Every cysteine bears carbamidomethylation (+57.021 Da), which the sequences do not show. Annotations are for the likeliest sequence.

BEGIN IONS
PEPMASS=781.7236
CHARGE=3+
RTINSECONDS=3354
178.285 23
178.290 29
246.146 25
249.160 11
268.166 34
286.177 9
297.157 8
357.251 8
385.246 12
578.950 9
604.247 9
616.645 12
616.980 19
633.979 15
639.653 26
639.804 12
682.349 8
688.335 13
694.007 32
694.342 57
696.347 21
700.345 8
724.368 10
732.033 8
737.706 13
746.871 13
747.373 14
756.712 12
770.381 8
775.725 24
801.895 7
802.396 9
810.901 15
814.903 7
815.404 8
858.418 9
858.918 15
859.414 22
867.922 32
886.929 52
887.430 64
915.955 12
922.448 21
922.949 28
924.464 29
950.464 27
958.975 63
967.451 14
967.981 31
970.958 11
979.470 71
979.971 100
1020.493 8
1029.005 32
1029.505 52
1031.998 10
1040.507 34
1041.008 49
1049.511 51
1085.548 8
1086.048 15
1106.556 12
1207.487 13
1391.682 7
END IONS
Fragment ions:
y3	246.146
y16^2	858.918
b11^2	639.804
b12	1391.682
b12^2	696.347
b13^2	746.871
b14^2	810.901
b15^2	867.922
b16^2	924.464
b17^2	967.981
b18^2	1049.511
b14-H2O^2	801.895
b15-NH3^2	859.414
b16-NH3^2	915.955
b17-H2O^2	958.975
b18-H2O^2	1040.507
b18-NH3^2	1041.008
p-H2O^3	775.725
b13^2 M+1	747.373
b14-H2O^2 M+1	802.396
Call: QTHFLHQNNTGITQNLSYIGG 90%
Modifications: none
Matched intensity: 34%
Measured neutral mass: 2342.149 Da
Order not shown by the fragments: Q1-L5, H6-G11, I19-G21

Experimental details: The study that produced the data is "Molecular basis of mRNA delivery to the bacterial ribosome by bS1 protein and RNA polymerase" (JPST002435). Origin (species): Escherichia coli. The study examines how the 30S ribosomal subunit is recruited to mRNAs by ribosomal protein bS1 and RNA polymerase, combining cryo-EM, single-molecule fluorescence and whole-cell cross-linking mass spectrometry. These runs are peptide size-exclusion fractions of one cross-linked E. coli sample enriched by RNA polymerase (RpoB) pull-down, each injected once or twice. Sample conditions: fraction: peptide SEC fraction 9. Cleavage enzyme: trypsin. Instrument = Orbitrap Fusion Lumos; fragmentation = HCD.